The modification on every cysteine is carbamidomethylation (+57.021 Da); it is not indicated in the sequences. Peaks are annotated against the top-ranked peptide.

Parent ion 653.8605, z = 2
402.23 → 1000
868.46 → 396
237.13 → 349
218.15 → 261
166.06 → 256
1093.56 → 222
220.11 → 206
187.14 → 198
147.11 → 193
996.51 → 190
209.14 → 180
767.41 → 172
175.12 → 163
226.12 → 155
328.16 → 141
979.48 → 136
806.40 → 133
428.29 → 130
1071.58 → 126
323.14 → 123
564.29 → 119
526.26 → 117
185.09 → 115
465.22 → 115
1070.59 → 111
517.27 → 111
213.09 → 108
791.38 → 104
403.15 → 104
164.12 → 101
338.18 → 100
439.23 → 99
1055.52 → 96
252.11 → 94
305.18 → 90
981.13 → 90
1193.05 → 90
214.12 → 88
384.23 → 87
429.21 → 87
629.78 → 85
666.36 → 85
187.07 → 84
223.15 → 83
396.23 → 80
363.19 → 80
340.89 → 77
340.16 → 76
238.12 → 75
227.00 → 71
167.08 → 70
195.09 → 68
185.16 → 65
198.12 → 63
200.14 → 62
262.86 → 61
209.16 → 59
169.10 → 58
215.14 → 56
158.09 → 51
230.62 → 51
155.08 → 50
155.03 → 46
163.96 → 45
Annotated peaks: 147.11 (y1); 200.14 (y2-H2O); 209.14 (a2); 218.15 (y2); 237.13 (b2); 252.11 (HGG internal); 305.18 (y3); 328.16 (GGNV internal); 384.23 (y4-H2O); 402.23 (y4); 465.22 (b5); 517.27 (y5); 564.29 (b6); 1070.59 (y11); 1071.58 (y11 isotope)
Top hit: VHGGNVLIDPSAK, 0.99
PTMs: none
Formula: C57H95N17O18
Mass error: +1.8 ppm
Share of listed intensity explained: 36%
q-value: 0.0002
Species: Madurella mycetomatis
Specificity: one end was not made by the enzyme

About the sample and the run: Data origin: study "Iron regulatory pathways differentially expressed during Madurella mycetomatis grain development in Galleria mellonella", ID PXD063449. Sample origin: Madurella mycetomatis. Recorded for this sample: strain: MM55; material: mycelia; treatment: iron limitation; time: 7 days; medium: iron-deplete yeast nitrogen base with glucose and glutamine, pH 6.5; extract: SDS lysate, FASP tryptic digest. Proteolysis: trypsin. Recorded with HCD fragmentation (instrument: Q Exactive).